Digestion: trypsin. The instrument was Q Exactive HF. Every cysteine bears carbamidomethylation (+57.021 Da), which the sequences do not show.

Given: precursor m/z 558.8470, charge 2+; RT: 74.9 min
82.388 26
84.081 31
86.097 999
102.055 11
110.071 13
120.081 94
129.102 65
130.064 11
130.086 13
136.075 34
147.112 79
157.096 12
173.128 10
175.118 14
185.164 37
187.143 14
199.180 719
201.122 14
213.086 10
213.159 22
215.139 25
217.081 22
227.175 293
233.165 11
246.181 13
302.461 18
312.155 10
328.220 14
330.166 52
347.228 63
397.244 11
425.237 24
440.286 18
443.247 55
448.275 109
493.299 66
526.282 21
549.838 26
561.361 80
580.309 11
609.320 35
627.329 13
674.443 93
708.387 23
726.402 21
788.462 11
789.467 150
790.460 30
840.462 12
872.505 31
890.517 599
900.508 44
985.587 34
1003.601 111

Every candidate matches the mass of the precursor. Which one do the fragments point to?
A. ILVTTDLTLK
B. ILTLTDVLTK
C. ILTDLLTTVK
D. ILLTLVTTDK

The answer is C. Per candidate, the matched b and y ions number 4 for A, 6 for B, 12 for C and 4 for D.

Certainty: firm, 99%
Ions assigned: immonium K-17 (84.081); immonium L/I (86.097); y1-18 (129.102); y1-17 (130.086); y1 (147.112); int TV-28 (173.128); int LT-28 (187.143); a2 (199.180); int TV (201.122); int LT (215.139); int TD (217.081); b2 (227.175); y2 (246.181); int LTD-18 (312.155); b3 (328.220); int LTD (330.166); y3 (347.228); b4-18 (425.237); b4 (443.247); y4 (448.275); y9-18^2+ (493.299); prec-18^2+ (549.838); y5 (561.361); y6 (674.443); y7 (789.467); y8-18 (872.505); y8 (890.517); y9-18 (985.587); y9 (1003.601)